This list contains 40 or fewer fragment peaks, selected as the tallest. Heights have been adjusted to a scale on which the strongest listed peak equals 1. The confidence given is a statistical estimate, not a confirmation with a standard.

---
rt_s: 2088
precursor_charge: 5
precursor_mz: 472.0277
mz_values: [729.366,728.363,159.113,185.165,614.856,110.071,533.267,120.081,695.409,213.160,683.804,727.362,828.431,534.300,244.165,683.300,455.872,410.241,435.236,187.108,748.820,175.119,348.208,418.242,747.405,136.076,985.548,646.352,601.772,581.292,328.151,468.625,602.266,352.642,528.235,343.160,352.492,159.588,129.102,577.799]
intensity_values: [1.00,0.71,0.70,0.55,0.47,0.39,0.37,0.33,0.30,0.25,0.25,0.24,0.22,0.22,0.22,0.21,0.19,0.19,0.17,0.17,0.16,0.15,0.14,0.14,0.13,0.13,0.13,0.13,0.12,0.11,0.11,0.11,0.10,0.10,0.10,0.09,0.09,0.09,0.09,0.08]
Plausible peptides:
#1 HAHENDITHFYMLTIDKDR: high
Mods: none; Bond coverage: 10 of 18; Organism: Homo sapiens; Residues whose order the peaks leave open: H1-D6, I7-H9, K17-D18
Ions assigned:
mz,ion
110.071,imm(H)
120.081,imm(F)
136.076,imm(Y)
175.119,y1
328.151,b3-H2O
343.160,internal NDI
352.492,b9+++
352.642,b6++
418.242,y3
455.872,b11+++
468.625,p-NH3^5
528.235,b9++
533.267,y4
577.799,y9++
601.772,b10++
646.352,y5
683.300,b11++
683.804,b11++ 13C
747.405,y6
748.820,b12++

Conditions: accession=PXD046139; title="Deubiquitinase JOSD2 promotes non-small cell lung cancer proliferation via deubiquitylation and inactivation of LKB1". Sample: Homo sapiens. Recorded for this sample: material: cell lysate affinity pull-down. Protease: trypsin. Instrument: Q Exactive Plus, HCD.